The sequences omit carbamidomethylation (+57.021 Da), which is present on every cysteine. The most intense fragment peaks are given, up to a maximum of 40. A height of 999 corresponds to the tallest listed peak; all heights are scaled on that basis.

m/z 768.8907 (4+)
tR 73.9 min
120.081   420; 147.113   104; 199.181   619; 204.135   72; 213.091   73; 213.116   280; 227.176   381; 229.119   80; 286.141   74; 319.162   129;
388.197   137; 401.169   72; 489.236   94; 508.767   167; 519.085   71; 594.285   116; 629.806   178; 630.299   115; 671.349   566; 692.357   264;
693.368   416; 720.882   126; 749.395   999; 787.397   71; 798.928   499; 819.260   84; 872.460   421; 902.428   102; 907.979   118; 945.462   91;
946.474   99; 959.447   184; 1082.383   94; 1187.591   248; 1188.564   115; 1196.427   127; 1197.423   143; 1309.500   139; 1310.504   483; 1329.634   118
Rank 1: LPFQETADGLDAAFVGVPIDTGTSNRPGAR - 90%
Mods: none | Monoisotopic mass: 3071.5312 Da | Precursor error: +0.8 ppm | Matched intensity: 46% | Bond coverage: 10 of 29 | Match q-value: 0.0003 | Species: Danio rerio | Order not fixed by the main ion series: L1-A7, L10-A12, P18-D20, T21-R30
Ion assignments: 749.40: y15^2+, 671.35: y13^2+, 798.93: y16^2+, 872.46: y17^2+, 120.08: F immonium, 959.45: b9, 508.77: y10^2+, 720.88: y14^2+, 1329.63: b13, 907.98: y18^2+, 902.43: b8, 229.12: int LD, 286.14: int DGL, 401.17: int DGLD, 787.40: b7

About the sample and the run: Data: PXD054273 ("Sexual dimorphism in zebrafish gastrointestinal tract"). Sample species: Danio rerio. Protease for the digest: trypsin. Acquisition: HCD on Q Exactive HF.